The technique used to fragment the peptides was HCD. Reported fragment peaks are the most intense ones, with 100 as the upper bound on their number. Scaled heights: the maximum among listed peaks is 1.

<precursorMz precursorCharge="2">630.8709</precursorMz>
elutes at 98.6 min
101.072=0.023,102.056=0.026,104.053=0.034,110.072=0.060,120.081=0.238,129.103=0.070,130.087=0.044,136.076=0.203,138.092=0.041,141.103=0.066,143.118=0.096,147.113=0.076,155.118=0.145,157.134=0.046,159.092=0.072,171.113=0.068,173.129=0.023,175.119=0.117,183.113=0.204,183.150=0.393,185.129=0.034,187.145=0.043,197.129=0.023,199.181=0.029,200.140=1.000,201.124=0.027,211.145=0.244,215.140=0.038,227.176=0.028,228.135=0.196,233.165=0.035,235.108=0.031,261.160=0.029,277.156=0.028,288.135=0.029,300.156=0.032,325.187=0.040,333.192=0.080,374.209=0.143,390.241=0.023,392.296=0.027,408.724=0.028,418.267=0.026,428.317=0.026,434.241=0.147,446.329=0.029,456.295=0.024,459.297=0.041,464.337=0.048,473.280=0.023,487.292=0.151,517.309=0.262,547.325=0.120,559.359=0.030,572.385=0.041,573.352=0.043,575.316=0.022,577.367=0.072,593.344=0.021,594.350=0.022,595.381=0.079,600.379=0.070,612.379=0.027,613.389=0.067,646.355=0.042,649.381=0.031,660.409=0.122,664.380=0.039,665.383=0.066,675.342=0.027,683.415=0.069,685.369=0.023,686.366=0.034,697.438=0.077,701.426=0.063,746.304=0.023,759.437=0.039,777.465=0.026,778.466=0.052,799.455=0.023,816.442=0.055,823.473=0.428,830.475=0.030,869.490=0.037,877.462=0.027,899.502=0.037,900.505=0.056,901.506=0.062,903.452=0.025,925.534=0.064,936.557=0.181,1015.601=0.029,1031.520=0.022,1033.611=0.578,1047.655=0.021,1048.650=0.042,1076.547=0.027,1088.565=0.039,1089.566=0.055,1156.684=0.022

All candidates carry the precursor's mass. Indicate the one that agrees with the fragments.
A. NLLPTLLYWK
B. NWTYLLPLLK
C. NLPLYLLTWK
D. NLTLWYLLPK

The answer is C.

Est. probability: 0.99
Peak labels: 147.113 [y1], 333.192 [y2], 434.241 [y3], 547.325 [y4], 660.409 [y5], 823.473 [y6], 936.557 [y7], 1033.611 [y8], 517.309 [y8 2+], 228.135 [b2], 325.187 [b3], 129.103 [y1-H2O], 130.087 [y1-NH3], 1015.601 [y8-H2O], 200.140 [a2], 183.150 [internal LP-CO], 187.145 [internal LT-CO], 197.129 [internal LT-H2O], 199.181 [internal LL-CO], 211.145 [internal LP], 215.140 [internal LT], 227.176 [internal LL], 277.156 [internal LY], 288.135 [internal TW], 374.209 [internal PLY], 390.241 [internal LYL], 487.292 [internal LPLY], 600.379 [internal PLYLL], 701.426 [internal PLYLLT], 136.076 [immonium Y], 159.092 [immonium W]